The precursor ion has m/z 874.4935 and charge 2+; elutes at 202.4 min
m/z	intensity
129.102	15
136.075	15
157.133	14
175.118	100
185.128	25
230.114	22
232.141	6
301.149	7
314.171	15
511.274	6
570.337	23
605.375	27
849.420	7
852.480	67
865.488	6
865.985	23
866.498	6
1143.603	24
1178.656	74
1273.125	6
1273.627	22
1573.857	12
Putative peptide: TQALRPIFSEFGLIR (90%)
PTMs: none; Calculated monoisotopic mass: 1746.9781 Da; Mass error: -3.2 ppm; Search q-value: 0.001; Source protein: Adenylosuccinate lyase (purB, Q88FR7); Location: 20-34; Organism: Pseudomonas putida; Observed mass: 1746.972 Da
Peaks accounted for:
| m/z | ion |
|---|---|
| 157.133 | int AL-CO |
| 175.118 | y1 |
| 185.128 | int AL |
| 230.114 | b2 |
| 301.149 | b3 |
| 570.337 | b5 |
| 605.375 | y5 |
| 865.488 | parent-H2O 2+ |
| 865.985 | parent-NH3 2+ |
| 1143.603 | b10 |
| 1178.656 | y10 |
| 1573.857 | b14 |

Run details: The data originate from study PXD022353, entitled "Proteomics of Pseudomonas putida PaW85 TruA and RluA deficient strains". The sample material stems from Pseudomonas putida KT2440. Recorded for this sample: strain: PaW85 (KT2440 isogenic); material: whole cells; genotype: rluA deletion; medium: M9 glucose + casamino acids; time: mid-log phase. Digestion: trypsin. Instrument for these spectra: LTQ Orbitrap XL.